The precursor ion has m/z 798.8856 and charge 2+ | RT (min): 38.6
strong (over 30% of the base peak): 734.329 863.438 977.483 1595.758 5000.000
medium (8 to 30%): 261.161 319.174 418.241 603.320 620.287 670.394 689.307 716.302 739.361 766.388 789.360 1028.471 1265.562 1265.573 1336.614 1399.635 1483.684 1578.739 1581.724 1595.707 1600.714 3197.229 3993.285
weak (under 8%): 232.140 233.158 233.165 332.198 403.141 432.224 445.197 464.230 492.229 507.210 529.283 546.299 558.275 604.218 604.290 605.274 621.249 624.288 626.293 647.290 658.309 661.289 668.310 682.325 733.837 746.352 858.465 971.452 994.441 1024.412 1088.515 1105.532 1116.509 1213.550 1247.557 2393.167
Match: IFAC[Carbamidomethyl]QNPYGQVSGR (0.99)
Modifications: carbamidomethylation on C4
Calculated monoisotopic mass: 1595.7515 Da
Mass error: +3.2 ppm
Share of listed intensity explained: 49%
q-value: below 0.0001
Neutral mass: 1595.757 Da
Stretches of unproven order: G13-R14
Peak labels: y8 (863.438), y9 (977.483), b6 (734.329), y6 (603.320), y12 (1336.614), y11 (1265.573), y7 (766.388), y3 (319.174), y13 (1483.684), b2 (261.161), y4 (418.241), b5 (620.287), y10 (1105.532), y11-H2O (1247.557), b3 (332.198), y5 (546.299), y10-NH3 (1088.515), y13-NH3++ (733.837), a2 (233.165), internal-C[Carbamidomethyl]QN (403.141), b4 (492.229), a4 (464.230), b8 (994.441), y2 (232.140), y11-H2O++ (624.288), y8++ (432.224)

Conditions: The sample was sourced from Adineta vaga. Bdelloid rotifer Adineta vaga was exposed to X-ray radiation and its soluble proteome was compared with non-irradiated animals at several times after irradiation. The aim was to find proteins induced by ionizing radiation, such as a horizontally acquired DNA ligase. Sample conditions: material: whole animal soluble protein extract. Digestion was done with trypsin. Note that the instrument was timsTOF Pro.